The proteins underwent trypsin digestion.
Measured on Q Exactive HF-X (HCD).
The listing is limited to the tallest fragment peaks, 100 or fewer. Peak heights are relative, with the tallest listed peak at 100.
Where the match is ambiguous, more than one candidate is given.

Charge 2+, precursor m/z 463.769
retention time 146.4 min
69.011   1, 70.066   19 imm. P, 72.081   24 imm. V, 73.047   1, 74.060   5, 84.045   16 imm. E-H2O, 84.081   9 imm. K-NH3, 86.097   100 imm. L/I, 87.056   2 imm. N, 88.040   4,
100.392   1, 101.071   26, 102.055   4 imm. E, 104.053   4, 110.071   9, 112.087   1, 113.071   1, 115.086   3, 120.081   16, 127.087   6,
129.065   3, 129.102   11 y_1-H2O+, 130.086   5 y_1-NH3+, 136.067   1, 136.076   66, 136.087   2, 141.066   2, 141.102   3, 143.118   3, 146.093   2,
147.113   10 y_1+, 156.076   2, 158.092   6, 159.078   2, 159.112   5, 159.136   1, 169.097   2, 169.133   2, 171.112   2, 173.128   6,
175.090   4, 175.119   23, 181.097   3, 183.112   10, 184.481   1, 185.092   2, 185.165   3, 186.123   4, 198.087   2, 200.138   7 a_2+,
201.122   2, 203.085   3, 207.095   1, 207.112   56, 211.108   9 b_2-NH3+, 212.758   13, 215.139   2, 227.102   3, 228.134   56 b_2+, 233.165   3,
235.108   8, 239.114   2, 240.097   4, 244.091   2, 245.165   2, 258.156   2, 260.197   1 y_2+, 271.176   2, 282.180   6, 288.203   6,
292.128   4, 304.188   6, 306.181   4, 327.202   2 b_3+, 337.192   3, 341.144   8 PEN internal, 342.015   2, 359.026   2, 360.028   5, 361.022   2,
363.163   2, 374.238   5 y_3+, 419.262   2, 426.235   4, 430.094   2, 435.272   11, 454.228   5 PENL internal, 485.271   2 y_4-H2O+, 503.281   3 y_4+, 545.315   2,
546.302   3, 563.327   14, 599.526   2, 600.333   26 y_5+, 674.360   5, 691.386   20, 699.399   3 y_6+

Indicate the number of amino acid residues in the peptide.
A total of 8 residues.

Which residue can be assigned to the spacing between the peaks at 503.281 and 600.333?
For a gap of 97.052, the match is proline (P), with residue mass 97.053.

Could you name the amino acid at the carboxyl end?
Lysine, symbol K.

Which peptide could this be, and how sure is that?
1. LNVPENLK (near certain)

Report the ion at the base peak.
m/z 86.097: imm. L/I, the immonium ion of leucine or isoleucine.

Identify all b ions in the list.
b2 and b3.

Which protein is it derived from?
Microtubule-associated protein 1B (Map1b, P14873, Mus musculus), residues 359 to 366; the same sequence is also encoded elsewhere (other genes: 1).

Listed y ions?
y1, y2, y3, y4, y5 and y6.